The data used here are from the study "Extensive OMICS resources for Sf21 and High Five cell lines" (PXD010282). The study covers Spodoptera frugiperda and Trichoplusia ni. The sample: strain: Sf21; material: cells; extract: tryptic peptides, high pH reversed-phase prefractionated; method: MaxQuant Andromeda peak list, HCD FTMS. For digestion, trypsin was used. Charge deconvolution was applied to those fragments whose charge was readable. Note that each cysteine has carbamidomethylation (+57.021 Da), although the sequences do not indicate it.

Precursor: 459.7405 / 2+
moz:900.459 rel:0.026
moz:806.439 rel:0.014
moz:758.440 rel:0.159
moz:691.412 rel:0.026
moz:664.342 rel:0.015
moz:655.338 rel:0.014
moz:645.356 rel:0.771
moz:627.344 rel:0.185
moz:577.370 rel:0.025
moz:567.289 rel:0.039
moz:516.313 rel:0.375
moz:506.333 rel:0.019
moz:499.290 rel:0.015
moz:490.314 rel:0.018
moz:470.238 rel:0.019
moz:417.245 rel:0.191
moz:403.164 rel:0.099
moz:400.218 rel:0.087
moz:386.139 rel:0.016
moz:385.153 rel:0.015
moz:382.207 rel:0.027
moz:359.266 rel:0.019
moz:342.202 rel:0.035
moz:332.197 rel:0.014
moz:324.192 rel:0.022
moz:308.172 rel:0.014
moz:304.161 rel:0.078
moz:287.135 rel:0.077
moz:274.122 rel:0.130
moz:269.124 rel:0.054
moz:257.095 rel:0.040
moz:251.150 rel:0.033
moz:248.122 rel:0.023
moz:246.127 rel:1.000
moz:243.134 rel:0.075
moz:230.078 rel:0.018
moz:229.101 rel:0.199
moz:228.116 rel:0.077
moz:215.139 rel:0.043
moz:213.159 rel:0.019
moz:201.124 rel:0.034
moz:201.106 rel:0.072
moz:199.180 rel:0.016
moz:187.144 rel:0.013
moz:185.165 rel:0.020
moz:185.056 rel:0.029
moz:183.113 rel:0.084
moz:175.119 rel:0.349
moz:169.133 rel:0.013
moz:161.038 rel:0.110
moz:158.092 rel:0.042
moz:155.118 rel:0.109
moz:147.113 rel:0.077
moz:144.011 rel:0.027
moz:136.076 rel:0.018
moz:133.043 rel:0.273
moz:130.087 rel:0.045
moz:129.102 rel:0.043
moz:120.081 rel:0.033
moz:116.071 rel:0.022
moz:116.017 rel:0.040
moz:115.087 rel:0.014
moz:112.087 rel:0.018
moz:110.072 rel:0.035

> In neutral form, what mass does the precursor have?
Multiplying (m/z − 1.00728) by 2 gives a neutral mass of 917.466 Da.

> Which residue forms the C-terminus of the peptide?
That is arginine (R).

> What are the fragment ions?
175.119,y1
304.161,y2
417.245,y3
516.313,y4
645.356,y5
758.440,y6
274.122,b2
403.164,b3
158.092,y1-NH3
287.135,y2-NH3
400.218,y3-NH3
499.290,y4-NH3
627.344,y5-H2O
385.153,b3-H2O
133.043,a1
246.127,a2
185.165,int(VL-CO)
213.159,int(VL)
215.139,int(LE-CO)
243.134,int(LE)
324.192,int(LEV-H2O)
342.202,int(LEV)
112.087,immonium R-NH3

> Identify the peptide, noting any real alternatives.
1) CLEVLER (confidence 0.99)

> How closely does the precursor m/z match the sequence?
Expected m/z 459.7393; deviation +2.6 ppm.

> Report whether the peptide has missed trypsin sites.
The peptide contains none.

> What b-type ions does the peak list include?
b2 and b3.